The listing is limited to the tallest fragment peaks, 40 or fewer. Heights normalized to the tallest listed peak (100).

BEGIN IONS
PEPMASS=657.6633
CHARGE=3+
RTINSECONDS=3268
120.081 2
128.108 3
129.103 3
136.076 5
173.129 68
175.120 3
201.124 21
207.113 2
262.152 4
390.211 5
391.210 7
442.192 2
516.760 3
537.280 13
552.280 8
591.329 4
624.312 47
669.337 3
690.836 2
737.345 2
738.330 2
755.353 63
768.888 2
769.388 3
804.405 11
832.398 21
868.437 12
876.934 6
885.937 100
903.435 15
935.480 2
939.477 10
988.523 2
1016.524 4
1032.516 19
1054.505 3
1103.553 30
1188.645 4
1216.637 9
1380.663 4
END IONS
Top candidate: TVYARPGTADAIMSFQSR (firm, 99%)
Molecular formula: C85H135N25O27S; Theoretical neutral mass: 1969.9680 Da; Intensity explained: 90%; Cleavages seen: 14 of 17
Matched peaks:
mz,ion
120.081,imm F
136.076,imm Y
173.129,a2
175.120,y1
201.124,b2
262.152,y2
390.211,y3
391.210,internal YAR
442.192,internal PGTAD
516.760,b10++
537.280,y4
552.280,b11++
591.329,b5
624.312,y5
690.836,y13++
737.345,y6-H2O
738.330,y6-NH3
755.353,y6
768.888,y14++
769.388,y14++ isotope
804.405,y15++
868.437,y7
876.934,y16-H2O++
885.937,y16++
935.480,y17++
939.477,y8
1032.516,b10
1054.505,y9
1103.553,b11
1188.645,a12
1216.637,b12
1380.663,y13

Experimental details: Protein digestion was performed with trypsin. Run on Q Exactive, fragmented with HCD.